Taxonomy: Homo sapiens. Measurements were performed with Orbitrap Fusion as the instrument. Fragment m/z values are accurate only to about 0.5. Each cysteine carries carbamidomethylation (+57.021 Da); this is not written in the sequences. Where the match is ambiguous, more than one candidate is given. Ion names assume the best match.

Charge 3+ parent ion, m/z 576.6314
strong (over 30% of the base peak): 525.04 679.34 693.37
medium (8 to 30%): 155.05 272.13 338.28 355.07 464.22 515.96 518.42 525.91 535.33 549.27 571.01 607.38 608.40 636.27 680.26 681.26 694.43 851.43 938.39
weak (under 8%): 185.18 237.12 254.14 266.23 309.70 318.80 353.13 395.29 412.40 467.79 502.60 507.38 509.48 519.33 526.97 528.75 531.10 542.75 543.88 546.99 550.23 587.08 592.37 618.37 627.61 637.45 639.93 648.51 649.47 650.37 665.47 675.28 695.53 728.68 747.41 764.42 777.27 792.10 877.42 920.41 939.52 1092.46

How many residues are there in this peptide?
Number of residues: 16.

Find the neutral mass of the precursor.
1726.872 Da. Working: subtract the proton mass 1.00728 from the m/z, then multiply by 3.

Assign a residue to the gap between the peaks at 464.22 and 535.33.
They sit 71.11 apart, and that matches alanine (A) (residue mass 71.04).

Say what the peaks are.
b7 = 693.37, y5 = 636.27, b5 = 535.33, b7 isotope = 694.43, y4 = 549.27, b4 = 464.22, y7 = 851.43, y8 = 938.39, b7-H2O++ = 338.28, a6 = 608.40, y9++ = 518.42, y1 = 155.05, b2-NH3 = 237.12, b2 = 254.14, y8 isotope = 939.52, y6 = 764.42, b9 = 877.42, y4 isotope = 550.23, y8-H2O = 920.41, y5 isotope = 637.45

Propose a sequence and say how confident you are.
SR[Label:13C(6)15N(4)]PLATGPSSQSHQEK[Label:13C(6)15N(2)], very strong, 99%

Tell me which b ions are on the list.
b2, b4, b5, b7 and b9.

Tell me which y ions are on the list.
y1, y4, y5, y6, y7, y8 and y9.

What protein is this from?
BRCA1-A complex subunit RAP80 (UIMC1, Q96RL1), residues 131 to 146.

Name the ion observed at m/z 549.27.
The ion observed at m/z 549.27 is y4. It represents the last 4 residues (HQEK), charge 1+.